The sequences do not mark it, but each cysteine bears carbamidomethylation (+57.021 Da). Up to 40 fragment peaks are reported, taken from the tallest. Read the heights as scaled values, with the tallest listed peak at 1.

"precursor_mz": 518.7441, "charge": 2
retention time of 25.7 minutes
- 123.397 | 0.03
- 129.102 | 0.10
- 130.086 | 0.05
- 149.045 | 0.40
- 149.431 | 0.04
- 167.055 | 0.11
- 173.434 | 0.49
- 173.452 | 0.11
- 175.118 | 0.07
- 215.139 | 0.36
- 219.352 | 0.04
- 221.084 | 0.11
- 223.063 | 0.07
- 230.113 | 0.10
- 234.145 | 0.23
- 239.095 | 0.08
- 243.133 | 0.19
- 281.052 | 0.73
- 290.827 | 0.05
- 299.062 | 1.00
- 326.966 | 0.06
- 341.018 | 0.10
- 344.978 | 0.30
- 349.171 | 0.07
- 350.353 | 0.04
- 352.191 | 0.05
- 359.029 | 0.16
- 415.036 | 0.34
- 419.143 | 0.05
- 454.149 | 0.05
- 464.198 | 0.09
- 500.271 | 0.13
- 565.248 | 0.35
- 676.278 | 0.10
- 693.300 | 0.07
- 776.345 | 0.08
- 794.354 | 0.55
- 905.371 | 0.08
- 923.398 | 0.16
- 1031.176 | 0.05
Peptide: LETQTDDSK - very strong
Molecular formula: C41H69N11O20
Calculated mass: 1035.4720 Da
Intensity explained: 35%
Bond coverage: 7 of 8
Neutral mass: 1035.474 Da
Stretches of unproven order: S8-K9
Peak labels:
- 123.397 | 0.03 "unassigned"
- 129.102 | 0.10 "y1-H2O"
- 130.086 | 0.05 "y1-NH3"
- 149.045 | 0.40 "unassigned"
- 149.431 | 0.04 "unassigned"
- 167.055 | 0.11 "unassigned"
- 173.434 | 0.49 "unassigned"
- 173.452 | 0.11 "unassigned"
- 175.118 | 0.07 "unassigned"
- 215.139 | 0.36 "a2"
- 219.352 | 0.04 "unassigned"
- 221.084 | 0.11 "unassigned"
- 223.063 | 0.07 "unassigned"
- 230.113 | 0.10 "unassigned"
- 234.145 | 0.23 "y2"
- 239.095 | 0.08 "unassigned"
- 243.133 | 0.19 "b2"
- 281.052 | 0.73 "unassigned"
- 290.827 | 0.05 "unassigned"
- 299.062 | 1.00 "unassigned"
- 326.966 | 0.06 "unassigned"
- 341.018 | 0.10 "unassigned"
- 344.978 | 0.30 "unassigned"
- 349.171 | 0.07 "y3"
- 350.353 | 0.04 "unassigned"
- 352.191 | 0.05 "unassigned"
- 359.029 | 0.16 "unassigned"
- 415.036 | 0.34 "unassigned"
- 419.143 | 0.05 "int(TDDS)"
- 454.149 | 0.05 "unassigned"
- 464.198 | 0.09 "y4"
- 500.271 | 0.13 "unassigned"
- 565.248 | 0.35 "y5"
- 676.278 | 0.10 "y6-NH3"
- 693.300 | 0.07 "y6"
- 776.345 | 0.08 "y7-H2O"
- 794.354 | 0.55 "y7"
- 905.371 | 0.08 "y8-H2O"
- 923.398 | 0.16 "y8"
- 1031.176 | 0.05 "unassigned"

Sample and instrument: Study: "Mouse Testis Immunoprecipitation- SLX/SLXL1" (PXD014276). The sample was prepared from Mus musculus. The sample: material: testis lysate; treatment: SLX/SLXL1 antibody immunoprecipitation. The peptides come from proteins digested with trypsin. The experiment used HCD for fragmentation.